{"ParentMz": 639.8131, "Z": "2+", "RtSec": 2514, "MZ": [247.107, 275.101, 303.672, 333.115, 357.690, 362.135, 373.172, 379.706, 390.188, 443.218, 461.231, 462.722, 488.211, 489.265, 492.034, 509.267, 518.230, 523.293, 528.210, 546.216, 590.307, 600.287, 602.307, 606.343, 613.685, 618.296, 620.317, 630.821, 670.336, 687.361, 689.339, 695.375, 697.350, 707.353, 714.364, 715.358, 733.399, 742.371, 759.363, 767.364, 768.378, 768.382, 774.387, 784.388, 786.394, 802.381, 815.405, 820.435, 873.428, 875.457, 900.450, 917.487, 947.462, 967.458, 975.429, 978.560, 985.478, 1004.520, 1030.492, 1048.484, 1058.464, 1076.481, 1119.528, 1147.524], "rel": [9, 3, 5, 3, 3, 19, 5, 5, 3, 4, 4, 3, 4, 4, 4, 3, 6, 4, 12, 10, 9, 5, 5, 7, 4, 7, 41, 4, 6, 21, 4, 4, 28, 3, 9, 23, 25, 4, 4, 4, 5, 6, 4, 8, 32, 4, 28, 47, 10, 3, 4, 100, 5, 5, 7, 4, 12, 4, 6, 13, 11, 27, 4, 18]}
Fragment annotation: 620.317 y(5), 733.399 y(6), 820.435 y(7), 917.487 y(8), 1004.520 y(9), 275.101 b(2), 362.135 b(3), 546.216 b(5), 815.405 b(7), 975.429 b(8), 1076.481 b(9), 1147.524 b(10), 602.307 y(5)-H2O, 900.450 y(8)-NH3, 528.210 b(5)-H2O, 1058.464 b(9)-H2O, 247.107 a(2), 1048.484 a(9), 1119.528 a(10), 715.358 internal PSLRC(cam)T
Top candidate: (pyro)-QYSPSLRC(cam)TAL (99%)
Theoretical neutral mass: 1277.6074 Da
Precursor mass error: +3.3 ppm
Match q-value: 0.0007

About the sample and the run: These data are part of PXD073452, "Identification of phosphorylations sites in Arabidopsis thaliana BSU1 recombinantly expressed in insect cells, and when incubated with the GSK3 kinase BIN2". Species sampled: Arabidopsis thaliana. Peptides were produced with chymotrypsin as the protease.